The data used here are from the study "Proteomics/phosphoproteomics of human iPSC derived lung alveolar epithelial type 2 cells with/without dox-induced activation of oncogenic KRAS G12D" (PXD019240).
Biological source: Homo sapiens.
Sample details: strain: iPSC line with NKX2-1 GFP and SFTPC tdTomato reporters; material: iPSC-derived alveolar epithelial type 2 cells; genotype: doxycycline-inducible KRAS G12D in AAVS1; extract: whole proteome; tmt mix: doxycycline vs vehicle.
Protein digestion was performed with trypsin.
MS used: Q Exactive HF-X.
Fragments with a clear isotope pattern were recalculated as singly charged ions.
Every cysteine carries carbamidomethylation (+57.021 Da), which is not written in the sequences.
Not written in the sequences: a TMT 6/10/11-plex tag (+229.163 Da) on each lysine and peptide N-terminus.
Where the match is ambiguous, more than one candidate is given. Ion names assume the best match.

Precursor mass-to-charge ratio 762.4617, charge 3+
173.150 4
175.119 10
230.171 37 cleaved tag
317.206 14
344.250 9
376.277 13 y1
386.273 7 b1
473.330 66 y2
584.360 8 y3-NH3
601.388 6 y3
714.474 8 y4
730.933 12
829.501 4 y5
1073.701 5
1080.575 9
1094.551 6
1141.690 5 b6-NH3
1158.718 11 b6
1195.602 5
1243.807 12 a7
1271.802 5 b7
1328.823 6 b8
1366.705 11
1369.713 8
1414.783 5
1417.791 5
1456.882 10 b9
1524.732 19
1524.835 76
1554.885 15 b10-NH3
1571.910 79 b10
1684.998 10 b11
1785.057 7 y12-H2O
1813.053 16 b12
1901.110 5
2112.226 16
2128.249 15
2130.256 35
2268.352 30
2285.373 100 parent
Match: RPKNFGIGQDIQPK
Probability correct: 99%
Mods: only the fixed ones
Calculated monoisotopic mass: 2284.3624 Da
Precursor mass error: +0.4 ppm
Share of listed intensity explained: 59%
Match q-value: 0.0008
Organism: Homo sapiens
Precursor neutral mass: 2284.363 Da
Order not fixed by the main ion series: P2-G6